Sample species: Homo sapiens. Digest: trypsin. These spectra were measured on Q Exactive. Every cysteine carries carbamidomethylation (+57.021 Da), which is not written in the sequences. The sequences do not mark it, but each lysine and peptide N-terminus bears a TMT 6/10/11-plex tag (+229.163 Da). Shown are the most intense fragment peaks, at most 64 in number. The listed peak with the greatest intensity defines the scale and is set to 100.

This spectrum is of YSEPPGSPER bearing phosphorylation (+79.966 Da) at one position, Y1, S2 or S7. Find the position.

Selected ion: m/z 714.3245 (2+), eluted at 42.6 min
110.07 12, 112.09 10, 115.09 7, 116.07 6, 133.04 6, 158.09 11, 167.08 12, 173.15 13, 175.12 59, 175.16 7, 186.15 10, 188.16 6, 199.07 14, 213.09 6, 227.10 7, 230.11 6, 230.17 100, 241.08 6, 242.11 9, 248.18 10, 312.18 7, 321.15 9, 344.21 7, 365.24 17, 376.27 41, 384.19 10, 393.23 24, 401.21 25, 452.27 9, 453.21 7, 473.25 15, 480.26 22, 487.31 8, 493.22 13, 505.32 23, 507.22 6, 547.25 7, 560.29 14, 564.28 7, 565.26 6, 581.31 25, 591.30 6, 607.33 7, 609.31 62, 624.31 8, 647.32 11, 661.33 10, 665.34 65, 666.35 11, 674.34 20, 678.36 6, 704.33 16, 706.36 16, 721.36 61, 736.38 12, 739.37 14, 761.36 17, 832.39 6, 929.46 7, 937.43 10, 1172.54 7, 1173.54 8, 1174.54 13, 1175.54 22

b2 at 480.26, b3 at 609.31 and b4 at 706.36 can be matched with the modification on S7, but not with it on S2. Supporting ion data: b1 at 393.23, b2 at 480.26 and b3 at 609.31. Fit: S7, not Y1. So it is S7: YSEPPGS(ph)PER.

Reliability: 99%
Assigned peaks: 175.12 y1 | 401.21 y3 | 393.23 b1 | 480.26 b2 | 609.31 b3 | 706.36 b4 | 158.09 y1-NH3 | 384.19 y3-NH3 | 624.31 y6-H3PO4 | 721.36 y7-H3PO4 | 937.43 y9-H3PO4 | 591.30 b3-H2O | 929.46 b7-H3PO4 | 365.24 a1 | 452.27 a2 | 581.31 a3 | 678.36 a4 | 665.34 precursor-H3PO4^2+ | 227.10 internal EP | 112.09 imm. R-NH3 | 230.17 tag ion